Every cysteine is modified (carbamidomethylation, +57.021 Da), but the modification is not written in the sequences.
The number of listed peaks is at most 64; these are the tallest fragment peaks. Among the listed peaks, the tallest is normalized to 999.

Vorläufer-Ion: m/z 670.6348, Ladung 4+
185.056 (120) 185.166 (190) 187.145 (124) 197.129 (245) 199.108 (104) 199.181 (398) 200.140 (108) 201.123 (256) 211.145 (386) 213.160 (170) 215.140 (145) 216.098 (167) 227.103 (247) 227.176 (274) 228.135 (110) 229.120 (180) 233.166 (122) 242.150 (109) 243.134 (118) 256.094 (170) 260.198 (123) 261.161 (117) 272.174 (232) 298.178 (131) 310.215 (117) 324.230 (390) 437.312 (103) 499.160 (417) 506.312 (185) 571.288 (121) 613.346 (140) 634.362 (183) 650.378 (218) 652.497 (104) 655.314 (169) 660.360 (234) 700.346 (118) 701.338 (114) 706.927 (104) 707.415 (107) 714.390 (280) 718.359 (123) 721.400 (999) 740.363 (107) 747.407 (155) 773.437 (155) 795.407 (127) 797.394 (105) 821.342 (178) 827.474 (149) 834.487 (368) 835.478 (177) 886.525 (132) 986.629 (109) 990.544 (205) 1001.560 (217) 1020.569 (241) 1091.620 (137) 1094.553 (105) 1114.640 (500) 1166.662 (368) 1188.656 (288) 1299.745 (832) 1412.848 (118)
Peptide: QNLQSFPEPLIIPVLYLTSLTHR
Match confidence: very likely
Modifications: none | Error: +11.4 ppm | Share of listed intensity explained: 20% | Bonds covered: 8 of 22 | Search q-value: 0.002 | Precursor neutral mass: 2678.510 Da | Residues whose order the peaks leave open: Q1-S5, P7-I11, P13-L15, S19-R23
Annotation:
y5 613.346
y6 714.390
y7 827.474
y8 990.544
y11 1299.745
y11²⁺ 650.378
y12 1412.848
y12²⁺ 706.927
b5 571.288
b6 718.359
b6-H2O 700.346
b6-NH3 701.338
b7-H2O 797.394

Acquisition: The origin of the sample is Homo sapiens. The sample: material: anti-Flag immunoprecipitate from whole-cell lysate; extract: Flag affinity pull-down, SDS-PAGE gel bands. Proteolysis was carried out with trypsin. Which instrument and fragmentation? Q Exactive HF and HCD.